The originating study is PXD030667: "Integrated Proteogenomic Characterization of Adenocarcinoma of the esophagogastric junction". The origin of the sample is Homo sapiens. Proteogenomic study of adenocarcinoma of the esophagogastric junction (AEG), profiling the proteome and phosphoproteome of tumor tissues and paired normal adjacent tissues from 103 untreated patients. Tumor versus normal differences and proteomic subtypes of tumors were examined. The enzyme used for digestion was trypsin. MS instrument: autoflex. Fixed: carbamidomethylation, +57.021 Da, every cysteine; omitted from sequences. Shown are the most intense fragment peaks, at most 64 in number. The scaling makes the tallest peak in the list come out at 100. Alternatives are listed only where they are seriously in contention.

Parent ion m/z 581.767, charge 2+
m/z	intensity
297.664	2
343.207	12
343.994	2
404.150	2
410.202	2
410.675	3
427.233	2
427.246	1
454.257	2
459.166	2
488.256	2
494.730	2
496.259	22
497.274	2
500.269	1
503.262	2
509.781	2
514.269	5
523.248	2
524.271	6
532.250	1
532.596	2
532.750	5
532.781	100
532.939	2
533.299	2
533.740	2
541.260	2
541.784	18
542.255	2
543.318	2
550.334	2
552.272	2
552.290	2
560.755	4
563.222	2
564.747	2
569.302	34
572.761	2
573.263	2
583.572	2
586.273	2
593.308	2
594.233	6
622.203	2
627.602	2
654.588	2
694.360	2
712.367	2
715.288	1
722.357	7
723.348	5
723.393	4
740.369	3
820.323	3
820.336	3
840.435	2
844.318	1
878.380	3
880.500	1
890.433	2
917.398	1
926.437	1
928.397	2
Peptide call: RGAAAS[+79.9663]PEPAR
Conf.: confident
Chemical formula: C44H76N17O18P
Monoisotopic mass: 1161.5292 Da
Explained intensity: 63%
Cleavages seen: 5 of 10
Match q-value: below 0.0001
From protein: Matrix-remodeling-associated protein 7 (MXRA7, P84157)
Organism: Homo sapiens
Measured neutral mass: 1161.519 Da
Residues whose order the peaks leave open: R1-A3, P7-E8, A10-R11
Annotation: y3 343.207, y5 569.302, y8 878.380, b5 427.246, b6 594.233, b8 820.336, b8 2+ 410.675, b9 917.398, y5-NH3 552.272, b6-H3PO4 496.259, b7-H3PO4 593.308, b8-H3PO4 722.357, b9-H3PO4 2+ 410.202, b10-H3PO4 890.433, precursor-H3PO4 2+ 532.781, precursor-H2O 2+ 572.761, precursor-NH3 2+ 573.263